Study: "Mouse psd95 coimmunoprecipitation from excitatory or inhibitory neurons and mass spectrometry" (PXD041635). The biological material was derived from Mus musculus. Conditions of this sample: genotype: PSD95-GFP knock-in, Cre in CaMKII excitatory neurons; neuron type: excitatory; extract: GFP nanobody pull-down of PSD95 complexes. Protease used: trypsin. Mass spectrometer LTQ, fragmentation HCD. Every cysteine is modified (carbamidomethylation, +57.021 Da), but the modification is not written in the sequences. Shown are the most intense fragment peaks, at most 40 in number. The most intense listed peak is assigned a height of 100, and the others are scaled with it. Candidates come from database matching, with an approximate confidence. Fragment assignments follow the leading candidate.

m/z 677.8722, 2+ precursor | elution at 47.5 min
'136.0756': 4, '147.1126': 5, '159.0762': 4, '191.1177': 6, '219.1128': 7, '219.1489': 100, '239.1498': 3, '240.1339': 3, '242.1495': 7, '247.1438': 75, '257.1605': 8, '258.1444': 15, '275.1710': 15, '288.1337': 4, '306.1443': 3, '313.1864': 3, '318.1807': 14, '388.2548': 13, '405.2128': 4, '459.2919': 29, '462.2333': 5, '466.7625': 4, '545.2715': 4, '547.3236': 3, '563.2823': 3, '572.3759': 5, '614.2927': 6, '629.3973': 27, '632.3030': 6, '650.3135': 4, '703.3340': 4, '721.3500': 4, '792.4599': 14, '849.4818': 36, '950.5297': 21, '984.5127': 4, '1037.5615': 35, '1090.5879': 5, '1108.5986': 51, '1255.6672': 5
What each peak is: y1 +K (147.11), y2 +Q (275.17), y3 +I (388.25), y4 +A (459.29), y5 +I (572.38), y6 +G (629.40), y7 +Y (792.46), y8 +G (849.48), y9 +T (950.53), y10 +S (1037.56), y11 +A (1108.60), y12 +F (1255.67), b2 +VF (247.14), b3 +A (318.18), b4 +S (405.21), b6 +TG (563.28), y2-H2O (257.16), y2-NH3 (258.14), y9-H2O++ (466.76), y11-H2O (1090.59), b6-H2O (545.27), a2 (219.15), int(AS) (159.08), int(FA-CO) (191.12), int(FA) (219.11), int(IQ) (242.15), int(FAS-H2O) (288.13), int(FAS) (306.14), int(AIQ) (313.19), imm Y (136.08)
Rank 1: VFASTGYGIAIQK
Conf.: secure
Molecular formula: C63H99N15O18
Precursor error: +0.4 ppm
Matched intensity: 93%
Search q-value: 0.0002
Source protein: Glutamate receptor ionotropic, NMDA 2B (Grin2b, Q01097)
Residues: 756-768
Protein's organism: Mus musculus
Stretches of unproven order: none